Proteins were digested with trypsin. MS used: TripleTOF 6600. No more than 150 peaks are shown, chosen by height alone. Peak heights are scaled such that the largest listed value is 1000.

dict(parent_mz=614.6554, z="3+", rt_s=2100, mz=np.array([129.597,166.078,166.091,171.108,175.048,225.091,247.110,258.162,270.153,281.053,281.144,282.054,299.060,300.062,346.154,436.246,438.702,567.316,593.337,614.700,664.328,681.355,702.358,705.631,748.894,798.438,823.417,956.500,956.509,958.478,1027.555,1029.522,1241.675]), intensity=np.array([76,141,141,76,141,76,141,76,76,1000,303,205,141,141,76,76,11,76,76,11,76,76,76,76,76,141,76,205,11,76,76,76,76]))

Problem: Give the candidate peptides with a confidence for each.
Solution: VM[Oxidation]VSPATLAFQNKYEK - 0.99

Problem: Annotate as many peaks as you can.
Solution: {"567.316": "y4", "681.355": "y5", "956.500": "y7", "1027.555": "y8", "1241.675": "y10", "748.894": "y13²⁺", "798.438": "y14²⁺", "247.110": "b2", "702.358": "b7", "664.328": "y5-NH3", "593.337": "precursor-CH4SO³⁺", "270.153": "int PAT"}

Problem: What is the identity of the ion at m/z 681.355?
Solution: Identity of m/z 681.355: y5 - the last 5 residues (NKYEK), charge 1+.

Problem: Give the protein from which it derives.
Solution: Subtilisin-like protease SBT1.9 (SBT1.9_10, A0A438IT66), residues 717 to 732; it is shared, with other genes numbering 1.